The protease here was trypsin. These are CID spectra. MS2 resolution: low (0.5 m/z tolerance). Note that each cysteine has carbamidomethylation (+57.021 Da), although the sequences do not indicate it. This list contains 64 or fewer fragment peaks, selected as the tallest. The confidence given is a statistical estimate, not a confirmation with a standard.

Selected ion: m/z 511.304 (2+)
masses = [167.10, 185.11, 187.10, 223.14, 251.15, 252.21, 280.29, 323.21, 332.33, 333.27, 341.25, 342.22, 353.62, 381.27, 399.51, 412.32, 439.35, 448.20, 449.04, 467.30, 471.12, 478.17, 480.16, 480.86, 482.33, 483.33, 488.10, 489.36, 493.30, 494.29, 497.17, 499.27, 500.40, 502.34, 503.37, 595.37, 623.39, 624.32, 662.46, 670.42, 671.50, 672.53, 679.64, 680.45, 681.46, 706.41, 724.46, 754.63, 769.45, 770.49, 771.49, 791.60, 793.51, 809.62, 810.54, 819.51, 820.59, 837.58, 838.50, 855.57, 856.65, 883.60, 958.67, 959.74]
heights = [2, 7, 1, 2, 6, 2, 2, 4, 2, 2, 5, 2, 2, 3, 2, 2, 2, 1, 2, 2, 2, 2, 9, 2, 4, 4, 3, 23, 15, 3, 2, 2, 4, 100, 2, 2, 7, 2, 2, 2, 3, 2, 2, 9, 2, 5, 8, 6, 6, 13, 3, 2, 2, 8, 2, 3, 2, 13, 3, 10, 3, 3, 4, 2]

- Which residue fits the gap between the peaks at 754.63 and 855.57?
  The step is 100.94; threonine (T) has residue mass 101.05 and matches it.

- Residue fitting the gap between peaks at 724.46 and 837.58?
  Difference 113.12, in line with leucine or isoleucine (L/I) (residue mass 113.08).

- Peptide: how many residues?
  It contains 9 residues.

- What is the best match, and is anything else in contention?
  R[Label:13C(6)15N(4)]TGNAITLR[Label:13C(6)15N(4)] (0.99)

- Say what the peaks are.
  185.11 is y1; 754.63 is y7; 855.57 is y8; 439.35 is b4; 623.39 is b6; 724.46 is b7; 837.58 is b8; 167.10 is y1-18; 381.27 is y3-18; 680.45 is y6-17; 251.15 is b2-17; 493.30 is b5-17; 706.41 is b7-18; 819.51 is b8-18; 482.33 is a5; 502.34 is precursor-18^2; 494.29 is b5-17+i; 624.32 is b6+i; 681.46 is y6-17+i; 856.65 is y8+i

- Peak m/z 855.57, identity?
  Ion: y8. m/z: 855.57. Corresponds to the last 8 residues (TGNAITLR), charge 1+.

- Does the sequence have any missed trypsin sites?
  There are none.